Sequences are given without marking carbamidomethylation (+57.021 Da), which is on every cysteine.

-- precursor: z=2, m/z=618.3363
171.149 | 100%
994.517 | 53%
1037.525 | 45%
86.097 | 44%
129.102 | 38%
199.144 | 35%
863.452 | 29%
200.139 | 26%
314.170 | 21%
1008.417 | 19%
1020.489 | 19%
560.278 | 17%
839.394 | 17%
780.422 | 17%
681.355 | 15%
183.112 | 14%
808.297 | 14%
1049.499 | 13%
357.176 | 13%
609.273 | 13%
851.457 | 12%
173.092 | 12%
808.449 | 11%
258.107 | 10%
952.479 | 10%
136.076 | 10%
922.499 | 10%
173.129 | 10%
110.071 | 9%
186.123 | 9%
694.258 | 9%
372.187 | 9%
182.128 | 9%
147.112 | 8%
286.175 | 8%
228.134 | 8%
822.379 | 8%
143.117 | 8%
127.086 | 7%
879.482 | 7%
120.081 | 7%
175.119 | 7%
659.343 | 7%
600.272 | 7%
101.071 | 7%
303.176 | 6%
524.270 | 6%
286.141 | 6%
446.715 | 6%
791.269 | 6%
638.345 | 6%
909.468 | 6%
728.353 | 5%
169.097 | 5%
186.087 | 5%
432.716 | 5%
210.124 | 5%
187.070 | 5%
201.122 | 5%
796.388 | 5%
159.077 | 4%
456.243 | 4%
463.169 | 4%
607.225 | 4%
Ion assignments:
y1-H2O	129.102
Y immonium	136.076
y1	147.112
a2	171.149
b2	199.144
int(DAA)	258.107
int(VDA)	286.141
a3	286.175
b3	314.170
int(VDAA)	357.176
int(EK(carb)A)	372.187
b5	456.243
y5	681.355
y6	780.422
y7	851.457
b9-NH3	909.468
y8	922.499
y9-NH3	1020.489
y9	1037.525
Rank 1: VVDAAVEK(carb)AYK
Reliability: 0.85
Alternative assignments: -
Theoretical neutral mass: 1234.6558 Da
Precursor mass error: +1.9 ppm
Matched intensity: 44%
Cleavages seen: 6 of 10
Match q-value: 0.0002
Protein: Isocitrate dehydrogenase [NADP] (icd, Q02NB5)
Order taken from the database: E7-Y10

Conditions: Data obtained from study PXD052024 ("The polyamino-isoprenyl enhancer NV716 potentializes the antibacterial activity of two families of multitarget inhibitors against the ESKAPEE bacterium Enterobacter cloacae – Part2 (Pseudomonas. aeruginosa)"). Source organism: Pseudomonas aeruginosa BWHPSA046. Target proteins of the cyclophostin/cyclipostin analog inhibitor probe CyC32yne were captured from a total lysate of Pseudomonas aeruginosa PAO1 by click-chemistry activity-based protein profiling. Probe-treated lysate was compared with a DMSO control lysate by label-free proteomics. Experimental condition: strain: PAO1; material: total cell lysate; extract: streptavidin enrichment of desthiobiotin-clicked proteins. Digestion was done with trypsin. Tandem mass spectra were obtained on Q Exactive Plus. The software merged each recognised isotope cluster into one peak at charge 1.